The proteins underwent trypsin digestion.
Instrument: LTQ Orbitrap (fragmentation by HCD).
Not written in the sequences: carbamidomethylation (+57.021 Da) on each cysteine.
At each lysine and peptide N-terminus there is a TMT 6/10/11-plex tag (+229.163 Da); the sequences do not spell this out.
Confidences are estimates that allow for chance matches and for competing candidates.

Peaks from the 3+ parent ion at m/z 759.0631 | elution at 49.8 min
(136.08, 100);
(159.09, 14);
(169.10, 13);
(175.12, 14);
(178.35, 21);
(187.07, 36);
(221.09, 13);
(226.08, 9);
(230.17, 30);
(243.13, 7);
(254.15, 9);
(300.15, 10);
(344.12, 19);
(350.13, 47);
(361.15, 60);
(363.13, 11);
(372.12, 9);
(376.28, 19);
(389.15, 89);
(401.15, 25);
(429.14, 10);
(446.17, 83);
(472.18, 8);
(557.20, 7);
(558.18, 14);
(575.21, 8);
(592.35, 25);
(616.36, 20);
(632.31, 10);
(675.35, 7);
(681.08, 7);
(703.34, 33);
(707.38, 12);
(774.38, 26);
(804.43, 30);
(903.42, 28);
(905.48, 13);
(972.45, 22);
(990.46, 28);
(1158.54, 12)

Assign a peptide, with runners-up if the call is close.
1. EESGAAESPALVTPDSEK - 99%

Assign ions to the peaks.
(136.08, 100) unknown;
(159.09, 14) unknown;
(169.10, 13) unknown;
(175.12, 14) unknown;
(178.35, 21) unknown;
(187.07, 36) unknown;
(221.09, 13) unknown;
(226.08, 9) unknown;
(230.17, 30) tag ion;
(243.13, 7) unknown;
(254.15, 9) unknown;
(300.15, 10) unknown;
(344.12, 19) unknown;
(350.13, 47) unknown;
(361.15, 60) unknown;
(363.13, 11) unknown;
(372.12, 9) unknown;
(376.28, 19) y1;
(389.15, 89) unknown;
(401.15, 25) unknown;
(429.14, 10) unknown;
(446.17, 83) unknown;
(472.18, 8) unknown;
(557.20, 7) unknown;
(558.18, 14) unknown;
(575.21, 8) unknown;
(592.35, 25) y3;
(616.36, 20) unknown;
(632.31, 10) b4;
(675.35, 7) a5;
(681.08, 7) unknown;
(703.34, 33) b5;
(707.38, 12) y4;
(774.38, 26) b6;
(804.43, 30) y5;
(903.42, 28) b7;
(905.48, 13) y6;
(972.45, 22) b8-H2O;
(990.46, 28) b8;
(1158.54, 12) b10

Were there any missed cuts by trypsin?
No missed sites.

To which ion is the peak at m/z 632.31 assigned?
What appears at m/z 632.31 is b4, namely the first 4 residues (EESG), charge 1+.

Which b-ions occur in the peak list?
b4, b5, b6, b7, b8 and b10.

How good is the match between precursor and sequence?
Theoretical m/z = 759.0617, thus error = +1.8 ppm.